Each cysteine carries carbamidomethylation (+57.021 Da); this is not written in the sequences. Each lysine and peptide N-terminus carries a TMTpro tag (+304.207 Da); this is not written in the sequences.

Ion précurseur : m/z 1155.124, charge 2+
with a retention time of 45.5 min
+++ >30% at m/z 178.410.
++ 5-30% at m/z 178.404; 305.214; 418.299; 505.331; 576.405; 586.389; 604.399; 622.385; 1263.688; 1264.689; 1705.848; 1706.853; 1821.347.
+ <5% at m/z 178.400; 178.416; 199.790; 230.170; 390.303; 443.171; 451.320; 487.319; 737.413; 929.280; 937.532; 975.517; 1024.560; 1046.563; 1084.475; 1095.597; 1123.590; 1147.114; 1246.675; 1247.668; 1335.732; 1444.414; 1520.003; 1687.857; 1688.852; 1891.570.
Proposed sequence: ISVPNCAPAASSLDGNK
How sure: 99%
PTMs: only the fixed ones
Formula: C86[13C]14H167N23[15N]4O32S
Explained intensity: 48%
Backbone bonds with an ion: 10 of 16
Source protein: A-kinase anchor protein 13 (AKAP13, Q12802)
Order not fixed by the main ion series: P4-A7, P8-A9, S12-L13, G15-N16
Peaks accounted for: 604.399: b3, 505.331: b2, 1706.853: y14 isotope, 622.385: y3, 418.299: b1, 1264.689: y10 isotope, 1263.688: y10, 586.389: b3-H2O, 1705.848: y14, 576.405: a3, 305.214: intact tag, 1046.563: b7, 1095.597: y8, 390.303: a1, 1024.560: y7, 487.319: b2-H2O, 451.320: y1, 737.413: y4, 937.532: y6, 1687.857: b14, 443.171: internal-PNCA

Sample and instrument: This sample is of Homo sapiens origin. Proteins were subjected to digestion with trypsin. Instrument: Orbitrap Fusion Lumos; fragmentation: HCD.